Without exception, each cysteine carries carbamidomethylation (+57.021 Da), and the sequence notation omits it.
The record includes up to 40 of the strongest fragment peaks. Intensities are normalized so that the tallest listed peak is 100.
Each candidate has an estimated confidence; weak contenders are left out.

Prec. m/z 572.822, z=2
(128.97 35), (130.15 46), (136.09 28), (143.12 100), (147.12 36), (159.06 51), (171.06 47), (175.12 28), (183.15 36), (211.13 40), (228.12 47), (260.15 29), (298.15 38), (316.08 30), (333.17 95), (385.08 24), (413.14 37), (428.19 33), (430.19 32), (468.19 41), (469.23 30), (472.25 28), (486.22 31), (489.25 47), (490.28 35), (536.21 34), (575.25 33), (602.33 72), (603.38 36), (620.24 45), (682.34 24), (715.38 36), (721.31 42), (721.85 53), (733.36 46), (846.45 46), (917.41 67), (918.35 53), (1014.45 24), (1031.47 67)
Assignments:
mz,ion
147.12,y1 +K
333.17,y2 +W
489.25,y4 +GV
602.33,y5 +L
715.38,y6 +L
917.41,y8 +SD
1031.47,y9 +N
228.12,b2 +LN
430.19,b4 +SD
472.25,y4-NH3
1014.45,y9-NH3
211.13,b2-NH3
298.15,b3-NH3
413.14,b4-NH3
159.06,Imm-W
603.38,y5 isotope
Interpretation: LNSDLLGVWK (99%)
Elemental formula: C53H85N13O15
Calculated monoisotopic mass: 1143.6288 Da
Intensity explained: 44%
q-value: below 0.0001
Protein's organism: Trichodesmium erythraeum

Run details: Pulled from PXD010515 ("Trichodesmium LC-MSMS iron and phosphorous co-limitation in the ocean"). Source species: Trichodesmium erythraeum IMS101. The sample: strain: IMS101. Enzyme used for proteolysis: trypsin. Mass spectrometer: Orbitrap Fusion. Fragment m/z values are accurate only to about 0.5.